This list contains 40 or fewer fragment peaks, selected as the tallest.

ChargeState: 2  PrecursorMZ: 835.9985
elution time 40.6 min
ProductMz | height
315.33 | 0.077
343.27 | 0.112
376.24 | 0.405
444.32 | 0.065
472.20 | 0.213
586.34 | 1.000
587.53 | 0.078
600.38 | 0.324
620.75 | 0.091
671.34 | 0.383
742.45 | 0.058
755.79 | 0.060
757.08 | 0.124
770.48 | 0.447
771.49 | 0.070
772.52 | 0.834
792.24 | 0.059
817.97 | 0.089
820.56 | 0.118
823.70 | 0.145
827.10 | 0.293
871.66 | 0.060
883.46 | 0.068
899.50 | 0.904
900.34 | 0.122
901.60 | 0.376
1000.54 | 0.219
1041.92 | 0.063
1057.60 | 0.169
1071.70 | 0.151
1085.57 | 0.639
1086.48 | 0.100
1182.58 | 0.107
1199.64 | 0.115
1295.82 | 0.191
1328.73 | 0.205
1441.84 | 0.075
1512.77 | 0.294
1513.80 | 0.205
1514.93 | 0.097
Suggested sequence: [TMT6plex]-LEQAVEWPLK[TMT6plex] (0.99)
Modifications: a TMT 6/10/11-plex tag on the N-terminus and a TMT 6/10/11-plex tag on K10
Cleavages seen: 9 of 9
Protein: ATPase family gene 2 protein homolog A (AFG2A, Q8NB90)
Position in protein: 639-648
Species: Homo sapiens
Measured neutral mass: 1669.982 Da
Residues whose order the peaks leave open: none
Fragment assignments: 376.24 [y1], 586.34 [y3], 772.52 [y4], 901.60 [y5], 1000.54 [y6], 1071.70 [y7], 1199.64 [y8], 1328.73 [y9], 343.27 [b1], 472.20 [b2], 600.38 [b3], 671.34 [b4], 770.48 [b5], 899.50 [b6], 1085.57 [b7], 1182.58 [b8], 1295.82 [b9], 883.46 [y5-H2O], 315.33 [a1], 444.32 [a2], 742.45 [a5], 1057.60 [a7], 827.10 [prec-H2O^2+], 587.53 [y3 13C], 771.49 [b5 13C], 900.34 [b6 13C], 1086.48 [b7 13C]

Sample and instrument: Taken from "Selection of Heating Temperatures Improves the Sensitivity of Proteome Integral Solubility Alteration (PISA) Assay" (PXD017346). The sample derives from Homo sapiens. Protease: trypsin. Instrument and fragmentation method: Orbitrap Fusion, CID. Fragments were measured at unit resolution, so match them within 0.5 m/z.